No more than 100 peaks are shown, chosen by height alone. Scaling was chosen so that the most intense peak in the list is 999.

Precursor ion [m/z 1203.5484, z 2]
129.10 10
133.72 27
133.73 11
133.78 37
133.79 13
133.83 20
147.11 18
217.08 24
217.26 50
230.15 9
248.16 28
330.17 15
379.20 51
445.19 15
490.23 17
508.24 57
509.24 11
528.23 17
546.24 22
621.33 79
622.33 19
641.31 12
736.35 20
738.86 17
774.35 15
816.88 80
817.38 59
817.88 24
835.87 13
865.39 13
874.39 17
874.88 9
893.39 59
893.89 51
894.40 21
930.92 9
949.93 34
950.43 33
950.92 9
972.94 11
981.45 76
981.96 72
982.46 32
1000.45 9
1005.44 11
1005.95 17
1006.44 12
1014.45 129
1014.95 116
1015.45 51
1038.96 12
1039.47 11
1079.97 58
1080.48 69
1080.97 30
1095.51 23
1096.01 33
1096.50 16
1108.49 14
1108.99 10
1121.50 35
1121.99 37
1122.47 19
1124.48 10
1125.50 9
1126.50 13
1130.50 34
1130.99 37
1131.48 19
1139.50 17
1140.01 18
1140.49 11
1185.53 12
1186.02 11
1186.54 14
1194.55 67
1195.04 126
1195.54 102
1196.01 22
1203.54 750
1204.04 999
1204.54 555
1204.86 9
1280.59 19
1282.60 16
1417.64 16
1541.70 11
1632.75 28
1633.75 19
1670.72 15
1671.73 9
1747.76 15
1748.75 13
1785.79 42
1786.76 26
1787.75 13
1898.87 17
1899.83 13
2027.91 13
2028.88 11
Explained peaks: 129.10 = y1-H2O, 147.11 = y1, 217.08 = b2, 230.15 = y2-H2O, 248.16 = y2, 330.17 = b3, 379.20 = y3, 445.19 = b4, 490.23 = y4-H2O, 508.24 = y4, 509.24 = y4 13C, 528.23 = b5-H2O, 546.24 = b5, 621.33 = y5, 622.33 = y5 13C, 641.31 = b6-H2O, 736.35 = y6, 774.35 = b7, 816.88 = y13++, 817.38 = y13++ 13C, 817.88 = y13++ 13C2, 835.87 = b14++, 865.39 = y7, 874.39 = y14++, 893.39 = b15++, 893.89 = b15++ 13C, 894.40 = b15++ 13C2, 930.92 = y15++, 949.93 = b16++, 950.43 = b16++ 13C, 972.94 = y16-NH3++, 981.45 = y16++, 981.96 = y16++ 13C, 982.46 = y16++ 13C2, 1005.44 = b17-H2O++, 1005.95 = b17-NH3++, 1014.45 = b17++, 1014.95 = b17++ 13C, 1015.45 = b17++ 13C2, 1038.96 = y17++, 1039.47 = y17++ 13C, 1079.97 = b18++, 1080.48 = b18++ 13C, 1080.97 = b18++ 13C2, 1095.51 = y18++, 1096.01 = y18++ 13C, 1096.50 = y18++ 13C2, 1108.49 = b10-H2O, 1121.50 = b19-H2O++, 1121.99 = b19-H2O++ 13C, 1124.48 = y9, 1126.50 = b10, 1130.50 = b19++, 1194.55 = precursor-H2O++, 1195.04 = precursor-NH3++, 1195.54 = precursor-NH3++ 13C, 1280.59 = y10, 1282.60 = b11, 1417.64 = y11, 1541.70 = b13, 1632.75 = y13, 1633.75 = y13 13C, 1670.72 = b14, 1671.73 = b14 13C, 1747.76 = y14, 1748.75 = y14 13C, 1785.79 = b15, 1898.87 = b16, 2027.91 = b17
Call: SELDTIDSQHRMQEDIEMTK
Reliability: near certain, 99%
Calculated mass: 2405.0839 Da
Mass error: -0.7 ppm
Intensity explained: 45%

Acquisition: Derived from Mus musculus. Experimental condition: strain: C57BL/10J; extract: SDS lysate, MED FASP LysC and trypsin digest. The proteins had been digested by trypsin. The fragmentation method was HCD, and the measurements were made on Q Exactive HF.